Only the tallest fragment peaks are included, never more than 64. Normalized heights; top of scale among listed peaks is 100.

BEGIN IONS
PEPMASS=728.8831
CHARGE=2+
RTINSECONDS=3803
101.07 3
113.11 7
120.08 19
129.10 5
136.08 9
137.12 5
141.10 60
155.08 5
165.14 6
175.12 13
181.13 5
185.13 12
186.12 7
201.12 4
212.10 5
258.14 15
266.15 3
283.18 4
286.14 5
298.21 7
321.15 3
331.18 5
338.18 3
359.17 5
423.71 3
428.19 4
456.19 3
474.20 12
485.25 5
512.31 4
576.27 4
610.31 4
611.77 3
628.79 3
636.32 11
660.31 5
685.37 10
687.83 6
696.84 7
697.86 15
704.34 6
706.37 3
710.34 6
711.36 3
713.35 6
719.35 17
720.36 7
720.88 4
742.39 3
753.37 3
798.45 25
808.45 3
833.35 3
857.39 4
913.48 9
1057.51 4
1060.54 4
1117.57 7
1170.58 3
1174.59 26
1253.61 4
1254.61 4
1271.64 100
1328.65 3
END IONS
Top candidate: [Carbamidomethyl]-KPGGFDISLFYR (likely, 65%); else K[Carbamidomethyl]PGGFDISLFYR (unlikely, 25%)
From protein: X-ray repair cross-complementing protein 6 (XRCC6, P12956) | Protein positions: 207-218 | Organism: Homo sapiens
Peak assignments, assuming the first:
| m/z | ion |
|---|---|
| 120.08 | immonium F |
| 136.08 | immonium Y |
| 155.08 | internal-PG |
| 175.12 | y1 |
| 186.12 | b1 |
| 201.12 | internal-IS |
| 212.10 | internal-PGG |
| 266.15 | b2-NH3 |
| 283.18 | b2 |
| 321.15 | y2-NH3 |
| 338.18 | y2 |
| 359.17 | internal-PGGF |
| 474.20 | internal-PGGFD |
| 485.25 | y3 |
| 636.32 | y11^2 |
| 685.37 | y5 |
| 720.36 | precursor-NH3^2 |
| 798.45 | y6 |
| 913.48 | y7 |
| 1060.54 | y8 |
| 1117.57 | y9 |
| 1174.59 | y10 |
| 1254.61 | y11-NH3 |
| 1271.64 | y11 |

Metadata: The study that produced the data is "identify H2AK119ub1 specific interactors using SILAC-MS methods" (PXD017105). The sample derives from Homo sapiens. Recorded for this sample: strain: HEK293T; material: nuclear extract pull-down; extract: mononucleosome pull-down, in-gel digest; bait: H2AK119ub1 mononucleosome and unmodified H2A mononucleosome mixed. Cleavage enzyme: trypsin. Run on Q Exactive, fragmented with HCD.